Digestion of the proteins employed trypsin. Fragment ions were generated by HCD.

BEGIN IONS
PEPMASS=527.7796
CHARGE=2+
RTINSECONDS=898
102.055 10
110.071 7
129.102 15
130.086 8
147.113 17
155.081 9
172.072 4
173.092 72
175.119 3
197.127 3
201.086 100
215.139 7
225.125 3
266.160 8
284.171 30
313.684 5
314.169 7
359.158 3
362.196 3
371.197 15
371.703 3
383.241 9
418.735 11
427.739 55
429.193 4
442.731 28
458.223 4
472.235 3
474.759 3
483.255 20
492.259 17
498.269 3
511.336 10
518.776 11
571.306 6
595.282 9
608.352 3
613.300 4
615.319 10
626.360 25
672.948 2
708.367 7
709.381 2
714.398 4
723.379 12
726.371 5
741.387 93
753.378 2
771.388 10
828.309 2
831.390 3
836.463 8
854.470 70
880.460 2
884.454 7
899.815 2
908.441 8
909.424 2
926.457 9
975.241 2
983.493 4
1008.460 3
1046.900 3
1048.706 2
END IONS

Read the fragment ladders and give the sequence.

The precursor ion at m/z 527.7796 carries charge 2+, so its neutral mass is 1053.545 Da.

y series, reading in from the C-terminus, initial value water plus a proton (19.018):
y1 147.113: +128.095 = K
y2 284.171: +137.058 = H
y3 383.241: +99.070 = V
y4 511.336: +128.095 = K
y5 626.360: +115.024 = D
y6 741.387: +115.027 = a gap consistent with D
y7 854.470: +113.083 = L/I
MH+ - last y ion: 200.08 = maybe A + E; order not shown

Beginning at a proton (1.007), read the b ions from the N-terminus:
b2 201.086: +200.079 = maybe A + E; order not shown
b3 314.169: +113.083 = L/I
b4 429.193: +115.024 = a gap consistent with D
b 771.388: +342.195 = maybe R + W; order not shown
b 908.441: +137.053 = H
Spacing between the final b ion and MH+ minus water: 128.10 = K

These singly charged ions give only part of the sequence: [200.079 Da]L[115.024 Da]DKVHK. Each L may be isoleucine.

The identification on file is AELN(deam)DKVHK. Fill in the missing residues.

Gap 200.079 -> AE (200.080)
Gap 115.024 -> N(deam) (115.027)
Peptide mass: 1053.545 Da (calculated).

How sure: 99%
What each peak is: b2 201.086; y6 741.387; a2 173.092; y7 854.470; y7^2+ 427.739; y2 284.171; y5 626.360; y8-18^2+ 483.255; y1 147.113; y8^2+ 492.259; y6^2+ 371.197; y1-18 129.102; y6-18 723.379; precursor-18^2+ 518.776; y7-18^2+ 418.735; b7 771.388; imm. E 102.055; y4 511.336; y3 383.241; y2-18 266.160; b8 908.441; y7-18 836.463; y1-17 130.086; b3 314.169; imm. H 110.071; y5^2+ 313.684; internal N(deam)DKV 458.223; b4 429.193; y5-18 608.352; y6-18^2+ 362.196; internal N(deam)DK 359.158; b7-18 753.378